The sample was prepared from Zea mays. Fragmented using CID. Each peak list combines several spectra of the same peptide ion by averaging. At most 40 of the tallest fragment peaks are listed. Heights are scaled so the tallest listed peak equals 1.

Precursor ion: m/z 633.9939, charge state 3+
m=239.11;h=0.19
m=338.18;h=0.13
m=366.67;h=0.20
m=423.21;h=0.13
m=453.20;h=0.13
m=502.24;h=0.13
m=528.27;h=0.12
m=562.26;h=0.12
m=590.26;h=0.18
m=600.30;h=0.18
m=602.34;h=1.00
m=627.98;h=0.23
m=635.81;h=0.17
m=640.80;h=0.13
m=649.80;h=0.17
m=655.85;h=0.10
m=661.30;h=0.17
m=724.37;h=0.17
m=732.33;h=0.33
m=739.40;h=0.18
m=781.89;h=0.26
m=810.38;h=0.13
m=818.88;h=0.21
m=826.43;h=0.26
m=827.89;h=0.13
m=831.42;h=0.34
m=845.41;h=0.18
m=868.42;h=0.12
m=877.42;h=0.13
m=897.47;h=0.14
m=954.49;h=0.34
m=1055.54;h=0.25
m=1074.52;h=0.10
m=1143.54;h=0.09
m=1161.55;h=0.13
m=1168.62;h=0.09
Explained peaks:
b2	239.11
b3	338.18
b7^2	366.67
b8^2	423.21
b4	453.20
b10^2	502.24
y11^2	528.27
a5	562.26
b5	590.26
y18^3	600.30
y6	602.34
precursor-H2O^3	627.98
b13-H2O^2	640.80
b13^2	649.80
y14^2	655.85
b6	661.30
y15^2	724.37
b7	732.33
y7	739.40
y16^2	781.89
b17-H2O^2	818.88
y8	826.43
b17^2	827.89
y17^2	831.42
b8	845.41
b18-H2O^2	868.42
b18^2	877.42
y9	897.47
y10	954.49
y11	1055.54
b11	1074.52
b12-H2O	1143.54
b12	1161.55
y12	1168.62
First choice: THVDHAALTGASHPASTVK
How sure: confident
Lower-ranked matches: none
PTMs: none | Calculated monoisotopic mass: 1898.9599 Da | Share of listed intensity explained: 96%